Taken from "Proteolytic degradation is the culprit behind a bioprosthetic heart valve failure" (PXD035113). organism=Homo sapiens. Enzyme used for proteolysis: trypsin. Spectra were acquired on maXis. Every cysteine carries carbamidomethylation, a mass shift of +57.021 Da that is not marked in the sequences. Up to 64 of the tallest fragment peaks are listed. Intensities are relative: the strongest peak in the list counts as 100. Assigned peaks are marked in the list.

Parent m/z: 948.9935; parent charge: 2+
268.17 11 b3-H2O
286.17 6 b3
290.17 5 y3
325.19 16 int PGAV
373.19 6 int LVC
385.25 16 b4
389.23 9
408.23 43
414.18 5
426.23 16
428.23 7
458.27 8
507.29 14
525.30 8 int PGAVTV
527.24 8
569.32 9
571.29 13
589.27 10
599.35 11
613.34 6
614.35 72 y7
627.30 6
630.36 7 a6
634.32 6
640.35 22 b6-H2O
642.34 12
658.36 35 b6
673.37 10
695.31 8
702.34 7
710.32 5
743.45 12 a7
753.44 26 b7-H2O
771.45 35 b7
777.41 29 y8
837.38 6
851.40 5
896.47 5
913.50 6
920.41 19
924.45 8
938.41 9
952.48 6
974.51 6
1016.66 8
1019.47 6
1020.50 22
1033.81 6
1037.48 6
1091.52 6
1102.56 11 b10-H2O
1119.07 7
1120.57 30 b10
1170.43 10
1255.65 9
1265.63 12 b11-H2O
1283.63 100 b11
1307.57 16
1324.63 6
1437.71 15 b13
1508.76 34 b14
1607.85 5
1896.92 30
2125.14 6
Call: ATLVCLISDFYPGAVTVA
Estimated confidence: 99%
Modifications: only the fixed ones
Precursor mass error: +1.1 ppm
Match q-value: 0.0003
Specificity: one end was not made by the enzyme
Order taken from the database: A1-L3, C5-L6, S8-F10, P12-G13, T16-A18